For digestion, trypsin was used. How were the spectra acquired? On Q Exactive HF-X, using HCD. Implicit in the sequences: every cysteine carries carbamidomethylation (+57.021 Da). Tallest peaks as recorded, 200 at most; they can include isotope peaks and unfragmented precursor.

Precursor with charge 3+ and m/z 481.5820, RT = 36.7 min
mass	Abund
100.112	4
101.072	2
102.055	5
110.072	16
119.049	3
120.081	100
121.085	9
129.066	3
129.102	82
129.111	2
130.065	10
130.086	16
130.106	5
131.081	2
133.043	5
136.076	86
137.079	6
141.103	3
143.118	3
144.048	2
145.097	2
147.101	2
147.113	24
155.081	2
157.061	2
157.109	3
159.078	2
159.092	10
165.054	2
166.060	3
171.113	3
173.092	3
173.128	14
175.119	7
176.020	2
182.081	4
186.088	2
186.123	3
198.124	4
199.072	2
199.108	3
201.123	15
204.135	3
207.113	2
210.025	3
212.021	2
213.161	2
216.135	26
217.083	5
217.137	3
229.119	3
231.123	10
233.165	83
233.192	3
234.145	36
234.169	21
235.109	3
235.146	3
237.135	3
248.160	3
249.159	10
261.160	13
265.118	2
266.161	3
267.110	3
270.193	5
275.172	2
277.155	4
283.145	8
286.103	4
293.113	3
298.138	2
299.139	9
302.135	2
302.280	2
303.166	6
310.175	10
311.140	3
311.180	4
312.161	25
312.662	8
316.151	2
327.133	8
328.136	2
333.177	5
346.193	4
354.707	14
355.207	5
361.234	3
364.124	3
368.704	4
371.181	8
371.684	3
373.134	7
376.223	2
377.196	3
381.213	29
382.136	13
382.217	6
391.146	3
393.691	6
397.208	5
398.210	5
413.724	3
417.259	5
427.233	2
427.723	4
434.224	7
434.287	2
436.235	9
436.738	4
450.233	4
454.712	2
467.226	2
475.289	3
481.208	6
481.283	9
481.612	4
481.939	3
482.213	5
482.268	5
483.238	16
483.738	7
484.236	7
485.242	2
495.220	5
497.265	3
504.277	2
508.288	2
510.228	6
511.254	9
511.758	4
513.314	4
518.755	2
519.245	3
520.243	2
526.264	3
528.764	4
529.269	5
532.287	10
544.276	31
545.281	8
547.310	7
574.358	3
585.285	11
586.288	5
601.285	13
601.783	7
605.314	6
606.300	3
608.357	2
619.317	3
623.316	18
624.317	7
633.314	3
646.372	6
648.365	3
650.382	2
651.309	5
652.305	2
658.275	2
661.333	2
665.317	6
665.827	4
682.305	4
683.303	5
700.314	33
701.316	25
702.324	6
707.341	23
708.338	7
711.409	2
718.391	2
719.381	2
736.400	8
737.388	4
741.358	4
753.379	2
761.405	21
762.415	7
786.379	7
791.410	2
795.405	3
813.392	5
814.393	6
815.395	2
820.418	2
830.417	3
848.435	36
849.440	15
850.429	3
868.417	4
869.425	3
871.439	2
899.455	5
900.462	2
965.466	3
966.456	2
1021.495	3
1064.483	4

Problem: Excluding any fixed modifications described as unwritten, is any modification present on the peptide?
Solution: The answer is no.

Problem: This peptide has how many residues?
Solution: The peptide is 11 residues long.

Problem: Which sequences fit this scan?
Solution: IKHEDIYYFSK
How sure: 99%

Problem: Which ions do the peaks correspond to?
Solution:
imm(E)	102.06
imm(H)	110.07
imm(F)	120.08
imm(F) M+1	121.09
y1-H2O	129.10
y1-NH3	130.09
imm(Y)	136.08
imm(Y) M+1	137.08
y1	147.11
DI-CO internal	201.12
FS-CO internal	207.11
y2-H2O	216.14
y2-H2O M+1	217.14
DI internal	229.12
y2	234.15
FS internal	235.11
y2 M+1	235.15
IY-CO internal	249.16
KH internal	266.16
HE internal	267.11
IY internal	277.16
YF-CO internal	283.15
YY-CO internal	299.14
YF internal	311.14
b5++	312.16
b5++ M+1	312.66
YY internal	327.13
YY internal M+1	328.14
b3-H2O	361.23
HED-H2O internal	364.12
b6++	368.70
y3	381.21
HED internal	382.14
y3 M+1	382.22
b7++	450.23
HEDI internal	495.22
b4	508.29
KHED internal	510.23
y4-H2O	526.26
y4	544.28
y4 M+1	545.28
y9++	601.29
y9++ M+1	601.78
b5	623.32
b5 M+1	624.32
y5	707.34
y5 M+1	708.34
b6-H2O	718.39
b6-NH3	719.38
b6	736.40
y6	820.42
b7	899.46
b7 M+1	900.46
y8	1064.48